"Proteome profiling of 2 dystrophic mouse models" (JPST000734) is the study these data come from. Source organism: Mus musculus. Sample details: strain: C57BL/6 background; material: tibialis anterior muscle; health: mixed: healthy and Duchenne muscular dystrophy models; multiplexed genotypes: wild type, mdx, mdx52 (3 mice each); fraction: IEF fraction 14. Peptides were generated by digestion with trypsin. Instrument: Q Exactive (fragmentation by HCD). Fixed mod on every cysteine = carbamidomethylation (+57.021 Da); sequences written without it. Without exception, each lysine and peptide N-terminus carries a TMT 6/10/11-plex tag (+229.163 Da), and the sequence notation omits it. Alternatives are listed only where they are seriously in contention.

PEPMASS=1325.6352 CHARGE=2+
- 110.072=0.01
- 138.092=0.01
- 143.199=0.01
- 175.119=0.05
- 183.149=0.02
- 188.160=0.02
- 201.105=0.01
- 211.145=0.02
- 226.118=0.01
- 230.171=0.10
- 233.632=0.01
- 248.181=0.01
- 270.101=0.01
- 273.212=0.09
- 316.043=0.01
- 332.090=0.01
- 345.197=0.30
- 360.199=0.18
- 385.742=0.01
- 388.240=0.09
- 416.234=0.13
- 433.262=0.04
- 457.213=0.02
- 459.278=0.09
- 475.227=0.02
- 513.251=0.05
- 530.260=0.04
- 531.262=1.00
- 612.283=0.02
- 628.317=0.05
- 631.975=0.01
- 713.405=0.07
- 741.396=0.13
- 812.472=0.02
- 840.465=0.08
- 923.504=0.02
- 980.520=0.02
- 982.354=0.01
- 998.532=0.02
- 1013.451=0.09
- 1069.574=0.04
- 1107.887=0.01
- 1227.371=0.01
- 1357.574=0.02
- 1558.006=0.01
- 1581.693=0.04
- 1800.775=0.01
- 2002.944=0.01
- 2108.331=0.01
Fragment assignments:
| m/z | ion |
|---|---|
| 175.119 | y1 |
| 360.199 | y3 |
| 475.227 | y4 |
| 612.283 | y5 |
| 1013.451 | y8 |
| 1581.693 | y14 |
| 345.197 | b1 |
| 416.234 | b2 |
| 531.262 | b3 |
| 628.317 | b4 |
| 741.396 | b5 |
| 840.465 | b6 |
| 998.532 | b8 |
| 1069.574 | b9 |
| 457.213 | y4-H2O |
| 513.251 | b3-H2O |
| 923.504 | b7-H2O |
| 980.520 | b8-H2O |
| 388.240 | a2 |
| 713.405 | a5 |
| 812.472 | a6 |
| 183.149 | int PL-CO |
| 211.145 | int PL |
| 226.118 | int GAP |
| 110.072 | immonium H |
| 230.171 | intact tag |
Interpretation: DADPLVTGAPGAPMDLQCHDANR - confident
Molecular formula: C107[13C]4H177N32[15N]O38S2
Monoisotopic mass: 2649.2478 Da
Precursor error: +3.0 ppm
Share of listed intensity explained: 84%
Cleavages seen: 13 of 22
Taxon: Mus musculus
Observed mass: 2649.256 Da